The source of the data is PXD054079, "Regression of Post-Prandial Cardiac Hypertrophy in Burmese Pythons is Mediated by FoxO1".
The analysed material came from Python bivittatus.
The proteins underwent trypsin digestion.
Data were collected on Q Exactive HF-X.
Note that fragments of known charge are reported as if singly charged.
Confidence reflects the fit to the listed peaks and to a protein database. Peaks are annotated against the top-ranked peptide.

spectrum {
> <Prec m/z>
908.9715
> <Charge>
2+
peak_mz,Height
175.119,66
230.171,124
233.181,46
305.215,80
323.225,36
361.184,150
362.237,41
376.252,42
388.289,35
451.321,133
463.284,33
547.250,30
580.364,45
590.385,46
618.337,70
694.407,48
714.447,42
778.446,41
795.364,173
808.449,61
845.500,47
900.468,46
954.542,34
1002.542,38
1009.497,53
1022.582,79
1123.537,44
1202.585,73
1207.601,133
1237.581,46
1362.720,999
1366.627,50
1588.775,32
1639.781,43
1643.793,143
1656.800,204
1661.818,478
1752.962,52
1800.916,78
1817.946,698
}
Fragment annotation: 305.215: whole tag; 362.237: b1; 451.321: y1; 463.284: b2; 580.364: y2; 694.407: y3; 795.364: b5; 808.449: y4; 900.468: p-NH3^2; 1009.497: b7; 1022.582: y6; 1123.537: b8; 1237.581: b9; 1366.627: b10
Best hit: (tmtpro)-GTC(cam)GDLTNNEK(tmtpro)
P(correct): 99%
Modifications: a TMTpro tag on the N-terminus, carbamidomethylation on C3 and a TMTpro tag on K11; Formula: C62[13C]14H127N17[15N]4O27S; Precursor mass error: +0.1 ppm; Intensity explained: 20%; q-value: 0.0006; Protein match: Myosin-binding protein C, cardiac-type (LOC103059827, A0A9F2QZM3); Neutral mass: 1815.928 Da; Residues whose order the peaks leave open: C3-D5, L6-T7